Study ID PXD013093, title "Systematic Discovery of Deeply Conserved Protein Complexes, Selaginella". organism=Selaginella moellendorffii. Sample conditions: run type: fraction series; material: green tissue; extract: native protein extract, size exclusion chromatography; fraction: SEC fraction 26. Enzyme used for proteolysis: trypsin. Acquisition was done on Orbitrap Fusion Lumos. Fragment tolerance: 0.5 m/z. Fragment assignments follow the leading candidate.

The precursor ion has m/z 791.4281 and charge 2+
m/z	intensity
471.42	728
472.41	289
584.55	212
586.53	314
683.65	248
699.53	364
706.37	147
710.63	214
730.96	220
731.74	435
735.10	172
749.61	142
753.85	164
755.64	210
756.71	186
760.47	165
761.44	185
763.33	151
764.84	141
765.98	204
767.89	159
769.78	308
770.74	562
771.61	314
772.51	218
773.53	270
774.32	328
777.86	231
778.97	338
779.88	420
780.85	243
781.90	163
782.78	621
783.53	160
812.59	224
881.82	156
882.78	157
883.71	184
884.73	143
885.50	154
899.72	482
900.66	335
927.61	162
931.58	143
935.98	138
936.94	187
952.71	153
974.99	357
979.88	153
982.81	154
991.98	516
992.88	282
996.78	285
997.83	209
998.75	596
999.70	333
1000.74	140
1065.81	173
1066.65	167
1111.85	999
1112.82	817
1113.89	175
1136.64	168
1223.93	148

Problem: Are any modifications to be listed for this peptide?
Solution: The answer is no.

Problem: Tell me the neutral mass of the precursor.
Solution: First m/z − 1.00728, then × 2: 1580.842 Da.

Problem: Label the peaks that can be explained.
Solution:
mz,ion
586.53,y5
699.53,y6 +L
770.74,y7 +A
899.72,y8 +E
998.75,y9 +V
1111.85,y10 +L
584.55,b6
683.65,b7 +V
812.59,b8 +E
883.71,b9 +A
996.78,b10 +L
471.42,b5 or y4
782.78,p-H2O^2
771.61,y7 iso1
900.66,y8 iso1
997.83,b10 iso1
999.70,y9 iso1
1112.82,y10 iso1

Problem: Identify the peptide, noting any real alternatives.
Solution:
1. PASSQLVEALDPVQK (secure, 99%)

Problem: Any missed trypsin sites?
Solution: Zero missed sites.